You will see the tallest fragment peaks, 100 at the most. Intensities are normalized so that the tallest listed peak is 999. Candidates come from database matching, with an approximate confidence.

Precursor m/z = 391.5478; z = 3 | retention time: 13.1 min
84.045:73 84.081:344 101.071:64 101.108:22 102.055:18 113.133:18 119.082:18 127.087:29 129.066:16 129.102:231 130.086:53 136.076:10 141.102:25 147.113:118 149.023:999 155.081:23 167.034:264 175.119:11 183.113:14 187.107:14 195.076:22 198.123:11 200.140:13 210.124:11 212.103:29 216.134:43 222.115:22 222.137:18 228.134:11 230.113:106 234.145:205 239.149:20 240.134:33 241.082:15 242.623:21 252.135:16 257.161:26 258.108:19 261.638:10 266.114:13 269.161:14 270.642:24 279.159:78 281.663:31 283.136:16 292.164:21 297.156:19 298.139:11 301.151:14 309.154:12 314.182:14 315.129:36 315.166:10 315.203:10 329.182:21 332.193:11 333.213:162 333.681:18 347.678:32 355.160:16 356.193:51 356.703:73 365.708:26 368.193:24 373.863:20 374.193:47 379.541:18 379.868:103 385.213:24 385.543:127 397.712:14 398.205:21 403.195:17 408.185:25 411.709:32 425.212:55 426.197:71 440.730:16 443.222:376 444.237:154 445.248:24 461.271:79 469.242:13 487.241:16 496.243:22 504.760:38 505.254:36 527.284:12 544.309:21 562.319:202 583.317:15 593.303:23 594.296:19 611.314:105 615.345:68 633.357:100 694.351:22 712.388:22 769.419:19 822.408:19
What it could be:
1. KQEGPATQVSK, confident, 99%
Mods: none
Share of listed intensity explained: 61%
Backbone bonds with an ion: 8 of 10
Protein: Treacle protein (TCOF1, Q13428)
Protein's organism: Homo sapiens
Measured neutral mass: 1171.622 Da
Order not shown by the fragments: K1-Q2, E3-G4
What each peak is:
| m/z | ion |
|---|---|
| 443.222 | b4 |
| 84.081 | imm K-NH3 |
| 129.102 | y1-H2O |
| 234.145 | y2 |
| 562.319 | y5 |
| 333.213 | y3 |
| 385.543 | parent-H2O+++ |
| 147.113 | y1 |
| 230.113 | int. TQ |
| 611.314 | b6 |
| 633.357 | y6 |
| 461.271 | y4 |
| 84.045 | imm E-H2O |
| 356.703 | y7-H2O++ |
| 426.197 | b4-NH3 |
| 615.345 | y6-H2O |
| 101.071 | imm Q |
| 425.212 | b4-H2O |
| 130.086 | y1-NH3 |
| 216.134 | y2-H2O |
| 504.760 | b10-H2O++ |
| 505.254 | b10-NH3++ |
| 315.129 | int. QEG |
| 240.134 | b2-NH3 |
| 347.678 | b7-H2O++ |
| 411.709 | b8-H2O++ |
| 281.663 | y5++ |
| 212.103 | int. TQ-H2O |
| 127.087 | int. GP-CO |
| 257.161 | b2 |
| 365.708 | y7++ |
| 368.193 | b3-H2O |
| 385.213 | y8-H2O++ |
| 270.642 | b5++ |
| 593.303 | b6-H2O |
| 155.081 | int. GP |
| 222.115 | b4++ |
| 694.351 | b7-H2O |
| 101.108 | a1 |
| 544.309 | y5-H2O |
| 398.205 | int. PATQ |
| 329.182 | int. TQV |
| 239.149 | b2-H2O |
| 769.419 | y8-H2O |
| 297.156 | b6-H2O++ |
| 822.408 | b8-H2O |
| 258.108 | int. QE |
| 222.137 | y4-H2O++ |
| 102.055 | imm E |
| 355.160 | int. EGPA |
| 583.317 | a6 |
| 301.151 | int. ATQ |
| 187.107 | int. VS |
| 200.140 | int. QV-CO |
| 228.134 | int. QV |
| 315.166 | int. QVS |
| 315.203 | y3-H2O |
| 261.638 | b5-H2O++ |

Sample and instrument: The sample was taken from Homo sapiens. Sample details: strain: HEK293T; material: cells. The digestion used trypsin. Precursors were fragmented using HCD.